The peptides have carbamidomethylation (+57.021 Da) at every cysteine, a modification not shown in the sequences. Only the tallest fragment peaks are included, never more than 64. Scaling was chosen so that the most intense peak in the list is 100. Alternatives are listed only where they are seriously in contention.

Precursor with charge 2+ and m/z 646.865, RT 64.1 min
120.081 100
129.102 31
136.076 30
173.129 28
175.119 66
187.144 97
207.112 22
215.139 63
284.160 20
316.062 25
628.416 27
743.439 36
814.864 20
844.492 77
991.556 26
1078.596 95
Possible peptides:
- LTSFTDLQVIR, 99%
Mods: none
Bond coverage: 6 of 10
From protein: Dynein axonemal intermediate chain 4 (DNAI4, Q5VTH9)
Position in protein: 210-220
Observed mass: 1291.715 Da
Residues the ladder does not order: L1-T2, L7-I10
Fragment assignments:
y1	175.119
y5	628.416
y6	743.439
y7	844.492
y8	991.556
y9	1078.596
b2	215.139
b3-H2O	284.160
a2	187.144
immonium F	120.081

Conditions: The material is from Homo sapiens. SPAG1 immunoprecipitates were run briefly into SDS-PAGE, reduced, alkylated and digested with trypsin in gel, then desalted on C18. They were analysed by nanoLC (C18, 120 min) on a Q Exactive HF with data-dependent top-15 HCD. Digestion enzyme: trypsin. Recorded with HCD fragmentation (instrument: Q Exactive HF).